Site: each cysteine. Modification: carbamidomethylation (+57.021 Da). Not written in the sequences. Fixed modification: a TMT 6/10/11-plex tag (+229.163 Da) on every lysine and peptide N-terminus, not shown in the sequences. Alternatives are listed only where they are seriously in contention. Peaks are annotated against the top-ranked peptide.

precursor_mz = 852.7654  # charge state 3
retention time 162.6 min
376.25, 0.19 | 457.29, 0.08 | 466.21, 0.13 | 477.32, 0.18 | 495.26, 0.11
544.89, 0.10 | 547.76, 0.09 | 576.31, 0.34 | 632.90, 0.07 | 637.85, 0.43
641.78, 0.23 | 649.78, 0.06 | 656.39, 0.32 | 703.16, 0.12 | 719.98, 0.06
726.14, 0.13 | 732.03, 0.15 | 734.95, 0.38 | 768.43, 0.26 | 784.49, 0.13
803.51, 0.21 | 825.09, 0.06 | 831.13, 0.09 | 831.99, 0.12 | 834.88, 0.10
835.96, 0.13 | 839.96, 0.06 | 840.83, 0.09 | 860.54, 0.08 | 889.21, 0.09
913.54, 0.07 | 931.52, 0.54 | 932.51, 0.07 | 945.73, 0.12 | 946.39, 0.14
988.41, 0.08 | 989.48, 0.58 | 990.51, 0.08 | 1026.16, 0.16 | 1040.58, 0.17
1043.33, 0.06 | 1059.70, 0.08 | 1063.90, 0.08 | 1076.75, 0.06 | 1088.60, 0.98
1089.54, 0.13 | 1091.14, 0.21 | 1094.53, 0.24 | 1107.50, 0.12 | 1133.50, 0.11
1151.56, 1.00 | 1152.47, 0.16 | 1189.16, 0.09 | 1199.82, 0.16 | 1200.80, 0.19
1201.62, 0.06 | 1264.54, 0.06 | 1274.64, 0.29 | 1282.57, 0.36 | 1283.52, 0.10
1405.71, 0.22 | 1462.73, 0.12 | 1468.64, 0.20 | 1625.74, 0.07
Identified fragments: 376.25 [y(1) +K] | 477.32 [y(2) +T] | 768.43 [y(5) +N[-17.0265]GH] | 931.52 [y(6) +Y] | 466.21 [y(6)^2] | 1094.53 [y(7) +Y] | 547.76 [y(7)^2] | 1151.56 [y(8) +G] | 576.31 [y(8)^2] | 1282.57 [y(9) +M] | 641.78 [y(9)^2] | 1468.64 [y(10) +W] | 734.95 [y(10)^2] | 784.49 [y(11)^2 +V] | 1043.33 [y(16)^2] | 719.98 [y(17)^3 +A] | 1107.50 [y(18)^2 +G] | 656.39 [b(5)] | 803.51 [b(6) +F] | 860.54 [b(7) +G] | 989.48 [b(8) +E] | 495.26 [b(8)^2] | 1088.60 [b(9) +V] | 544.89 [b(9)^2] | 1274.64 [b(10) +W] | 637.85 [b(10)^2] | 1405.71 [b(11) +M] | 1462.73 [b(12) +G] | 732.03 [b(12)^2] | 1625.74 [b(13) +Y] | 1040.58 [b(17)^2] | 1091.14 [b(18)^2 +T] | 913.54 [y(6)-H2O] | 1133.50 [y(8)-H2O] | 1264.54 [y(9)-H2O] | 632.90 [y(9)-H2O^2] | 839.96 [y(12)-H2O^2] | 932.51 [y(6) M+1] | 990.51 [b(8) M+1] | 1089.54 [b(9) M+1] | 1152.47 [y(8) M+1] | 1283.52 [y(9) M+1]
Leading candidate: LGAGQFGEVWMGYYN[-17.0265]GHTK
Estimated confidence: 0.70
Also possible: none
Neutral mass: 2555.274 Da

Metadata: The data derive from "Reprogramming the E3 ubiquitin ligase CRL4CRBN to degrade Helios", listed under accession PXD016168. The sample analysed here came from Homo sapiens. The sample: run type: fraction series; strain: Jurkat; material: cells; health: T-cell acute lymphoblastic leukemia cell line; time: 4 hours; tmt channels: vehicle (DMSO) x3, ALV1 1 µM, ALV2 1 µM; fraction: 1. Digestion: trypsin. MS2 spectra: CID, acquired on Orbitrap Fusion Lumos. Expect fragment mass errors of up to 0.5 m/z.